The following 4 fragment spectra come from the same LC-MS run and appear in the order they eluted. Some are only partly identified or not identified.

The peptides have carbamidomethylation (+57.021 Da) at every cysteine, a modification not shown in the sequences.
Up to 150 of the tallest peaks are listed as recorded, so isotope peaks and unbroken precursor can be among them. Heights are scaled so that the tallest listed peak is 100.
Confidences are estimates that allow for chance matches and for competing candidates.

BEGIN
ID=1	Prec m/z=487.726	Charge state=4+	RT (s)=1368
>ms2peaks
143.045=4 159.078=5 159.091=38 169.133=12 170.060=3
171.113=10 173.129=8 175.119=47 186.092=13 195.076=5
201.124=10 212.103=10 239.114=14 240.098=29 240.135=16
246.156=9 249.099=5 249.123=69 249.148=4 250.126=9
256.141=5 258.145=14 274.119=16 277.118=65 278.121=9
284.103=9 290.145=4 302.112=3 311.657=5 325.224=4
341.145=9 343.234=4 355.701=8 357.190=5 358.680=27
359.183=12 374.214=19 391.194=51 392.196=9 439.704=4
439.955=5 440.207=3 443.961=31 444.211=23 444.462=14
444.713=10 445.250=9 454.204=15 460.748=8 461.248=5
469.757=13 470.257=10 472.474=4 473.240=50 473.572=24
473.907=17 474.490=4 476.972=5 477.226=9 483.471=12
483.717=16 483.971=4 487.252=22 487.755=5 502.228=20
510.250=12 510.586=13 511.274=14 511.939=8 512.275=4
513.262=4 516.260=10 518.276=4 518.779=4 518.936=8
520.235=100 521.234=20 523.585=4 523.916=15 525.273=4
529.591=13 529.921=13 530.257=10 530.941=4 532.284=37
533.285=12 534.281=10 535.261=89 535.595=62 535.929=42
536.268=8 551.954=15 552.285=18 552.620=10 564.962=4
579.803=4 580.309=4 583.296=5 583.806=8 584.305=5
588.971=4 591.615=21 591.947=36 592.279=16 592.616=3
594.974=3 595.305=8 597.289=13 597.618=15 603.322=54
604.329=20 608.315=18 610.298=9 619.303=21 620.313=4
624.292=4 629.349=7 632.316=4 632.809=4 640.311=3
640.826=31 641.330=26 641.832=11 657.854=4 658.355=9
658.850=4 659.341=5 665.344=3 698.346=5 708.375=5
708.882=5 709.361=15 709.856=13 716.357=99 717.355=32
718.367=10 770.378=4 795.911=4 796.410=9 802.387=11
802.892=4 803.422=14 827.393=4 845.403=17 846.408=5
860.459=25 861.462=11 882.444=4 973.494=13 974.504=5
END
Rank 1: [+43.0058]-DWGEHNQRLEEHQAR (near certain, 99%)
Interpreted peaks:
535.261	y_13+++
535.595	y_13+++ iso1
473.240	y_11+++
175.119	y_1+
535.929	y_13+++ iso2
159.091	immonium W
640.826	y_10++
641.330	y_10++ iso1
473.572	y_11+++ iso1
374.214	y_3+
473.907	y_11+++ iso2
483.717	parent-NH3++++ iso1
597.618	y_14+++ iso1
709.361	y_11++
511.274	y_4+
709.856	y_11++ iso1
597.289	y_14+++
483.471	parent-NH3++++
641.832	y_10++ iso2
802.387	y_13++
516.260	y_12+++
246.156	y_2+
536.268	int HNQR
583.806	y_9++
357.190	y_3-NH3+
584.305	y_9++ iso1
311.657	y_5-H2O++
256.141	y_4++
483.971	parent-NH3++++ iso2
632.316	y_10-NH3++
512.275	y_4+ iso1
802.892	y_13++ iso1
882.444	y_7+
640.311	y_5+

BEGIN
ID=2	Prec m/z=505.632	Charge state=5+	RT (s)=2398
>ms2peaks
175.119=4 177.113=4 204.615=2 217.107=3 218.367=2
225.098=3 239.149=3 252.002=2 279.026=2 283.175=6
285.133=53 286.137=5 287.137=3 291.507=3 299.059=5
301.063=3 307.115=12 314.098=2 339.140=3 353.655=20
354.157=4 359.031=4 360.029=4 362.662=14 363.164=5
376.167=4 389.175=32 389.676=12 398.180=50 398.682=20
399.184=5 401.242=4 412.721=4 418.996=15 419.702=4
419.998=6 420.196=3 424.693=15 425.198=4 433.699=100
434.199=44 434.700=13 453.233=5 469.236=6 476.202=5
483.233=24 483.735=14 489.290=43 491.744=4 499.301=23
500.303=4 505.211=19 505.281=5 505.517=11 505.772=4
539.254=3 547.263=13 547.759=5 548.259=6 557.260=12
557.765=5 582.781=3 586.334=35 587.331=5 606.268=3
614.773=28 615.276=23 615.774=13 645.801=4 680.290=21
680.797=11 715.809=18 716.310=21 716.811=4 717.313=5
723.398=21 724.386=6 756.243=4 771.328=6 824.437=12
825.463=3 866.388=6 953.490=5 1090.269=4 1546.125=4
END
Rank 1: HSGGHFTAAVQAMDCETHSPQVR selected as M+1 (very likely, 90%)
Interpreted peaks:
433.699	b_9++
285.133	int HF
398.180	b_8++
434.199	b_9++ iso1
586.334	y_5+
389.175	b_8-H2O++
614.773	y_10++
483.233	b_10++
499.301	y_4+
615.276	y_10++ iso1
680.290	y_11++
723.398	y_6+
716.310	y_12++ iso1
353.655	b_7-H2O++
398.682	b_8++ iso1
715.809	y_12++
424.693	b_9-H2O++
483.735	b_10++ iso1
362.662	b_7++
434.700	b_9++ iso2
547.263	b_11++
615.774	y_10++ iso2
389.676	b_8-H2O++ iso1
557.260	y_9++
824.437	y_7+
680.797	y_11++ iso1
866.388	b_9+
548.259	y_9-H2O++
771.328	y_13-NH3++
557.765	y_9++ iso1
717.313	y_12++ iso3
363.164	b_7++ iso1
286.137	int HF iso1
399.184	b_8++ iso2
953.490	y_8+
476.202	b_5+
716.811	y_12++ iso2
500.303	y_4+ iso1
354.157	b_7-H2O++ iso1
412.721	y_7++
175.119	y_1+
425.198	b_9-H2O++ iso1
339.140	b_4+
606.268	y_10-NH3++
225.098	b_2+
582.781	b_12++

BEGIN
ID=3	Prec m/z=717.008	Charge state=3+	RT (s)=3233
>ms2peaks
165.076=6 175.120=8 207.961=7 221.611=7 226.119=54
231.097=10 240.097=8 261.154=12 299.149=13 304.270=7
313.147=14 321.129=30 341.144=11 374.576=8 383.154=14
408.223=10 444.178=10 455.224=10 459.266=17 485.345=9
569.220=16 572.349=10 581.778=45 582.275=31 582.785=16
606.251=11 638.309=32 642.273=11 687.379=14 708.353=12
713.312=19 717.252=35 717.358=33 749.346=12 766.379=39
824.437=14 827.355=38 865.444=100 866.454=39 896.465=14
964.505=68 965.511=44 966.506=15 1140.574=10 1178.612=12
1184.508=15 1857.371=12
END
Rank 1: EEPQSAAEQDVVVQETFNK selected as M+1 (very likely, 90%)
Interpreted peaks:
865.444	y_7+
964.505	y_8+
226.119	int PQ
965.511	y_8+ iso1
766.379	y_6+
866.454	y_7+ iso1
638.309	y_5+
713.312	b_7+
966.506	y_8+ iso2
1184.508	b_11+
261.154	y_2+
749.346	y_6-NH3+
1178.612	y_10+
642.273	b_6+
408.223	y_3+
231.097	a_2+
455.224	int PQSAA

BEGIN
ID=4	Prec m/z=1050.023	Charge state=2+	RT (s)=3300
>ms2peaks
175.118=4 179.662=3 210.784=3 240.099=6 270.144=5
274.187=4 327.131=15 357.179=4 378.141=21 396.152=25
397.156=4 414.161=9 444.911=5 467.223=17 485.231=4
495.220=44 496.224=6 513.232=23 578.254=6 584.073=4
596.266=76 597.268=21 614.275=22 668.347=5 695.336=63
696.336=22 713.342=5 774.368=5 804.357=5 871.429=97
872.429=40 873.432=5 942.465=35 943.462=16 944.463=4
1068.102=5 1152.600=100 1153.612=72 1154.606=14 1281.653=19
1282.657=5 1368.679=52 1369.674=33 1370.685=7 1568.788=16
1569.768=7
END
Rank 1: QQSSVTVSEPLAPNQEEVR selected as M+1 (likely, 70%); or Q[+0.9840]QSSVTVSEPLAPNQEEVR (long shot, 15%)
Interpreted peaks (first sequence):
1152.600	y_10+
871.429	y_7+
1153.612	y_10+ iso1
1368.679	y_12+
872.429	y_7+ iso1
942.465	y_8+
1369.674	y_12+ iso1
513.232	b_5-NH3+
614.275	b_6-NH3+
1281.653	y_11+
943.462	y_8+ iso1
1568.788	y_14+
327.131	b_3-NH3+
1154.606	y_10+ iso2
414.161	b_4-NH3+
1370.685	y_12+ iso2
240.099	b_2-NH3+
873.432	y_7+ iso2
1282.657	y_11+ iso1
774.368	y_6+
713.342	b_7-NH3+
944.463	y_8+ iso2
274.187	y_2+
175.118	y_1+

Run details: Species sampled: Homo sapiens. Proteins were proteolysed with trypsin. Method used for fragmentation: HCD.